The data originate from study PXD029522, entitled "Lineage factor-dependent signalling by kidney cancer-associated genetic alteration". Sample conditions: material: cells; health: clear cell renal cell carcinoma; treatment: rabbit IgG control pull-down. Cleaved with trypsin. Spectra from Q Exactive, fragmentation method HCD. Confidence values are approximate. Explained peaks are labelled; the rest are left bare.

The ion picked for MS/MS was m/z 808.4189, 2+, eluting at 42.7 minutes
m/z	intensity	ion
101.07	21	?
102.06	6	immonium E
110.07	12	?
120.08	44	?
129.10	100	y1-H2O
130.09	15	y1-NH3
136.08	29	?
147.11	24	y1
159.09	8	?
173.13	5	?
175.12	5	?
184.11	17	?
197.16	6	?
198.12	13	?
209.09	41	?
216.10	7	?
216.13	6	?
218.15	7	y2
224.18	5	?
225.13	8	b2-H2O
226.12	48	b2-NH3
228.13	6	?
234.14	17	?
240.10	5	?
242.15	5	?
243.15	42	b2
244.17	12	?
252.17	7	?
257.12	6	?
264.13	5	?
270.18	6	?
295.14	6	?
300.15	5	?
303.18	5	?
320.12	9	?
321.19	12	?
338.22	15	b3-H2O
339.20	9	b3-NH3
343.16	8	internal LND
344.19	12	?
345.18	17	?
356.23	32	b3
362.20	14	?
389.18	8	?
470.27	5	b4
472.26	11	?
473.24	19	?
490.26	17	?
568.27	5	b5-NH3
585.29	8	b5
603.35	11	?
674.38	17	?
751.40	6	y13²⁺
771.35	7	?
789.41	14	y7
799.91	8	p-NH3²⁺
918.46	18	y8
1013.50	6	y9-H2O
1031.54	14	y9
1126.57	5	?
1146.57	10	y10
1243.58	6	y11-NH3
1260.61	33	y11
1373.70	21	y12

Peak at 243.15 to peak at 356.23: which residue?
Between the peaks lies a gap of 113.08, matching leucine or isoleucine (L/I), for which the residue mass is 113.08.

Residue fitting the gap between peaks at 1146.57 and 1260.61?
Delta = 114.04; match: asparagine (N) (residue mass 114.04).

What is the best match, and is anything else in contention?
NKLNDLEEALQ[Deamidated]Q[Deamidated]AK, fairly high, 95%

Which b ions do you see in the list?
b2, b3, b4 and b5.

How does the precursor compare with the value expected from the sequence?
The error is +8.1 ppm relative to the theoretical m/z of 808.4123.

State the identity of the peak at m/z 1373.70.
That peak, m/z 1373.70, is y12: the last 12 residues (LNDLEEALQQAK), charge 1+.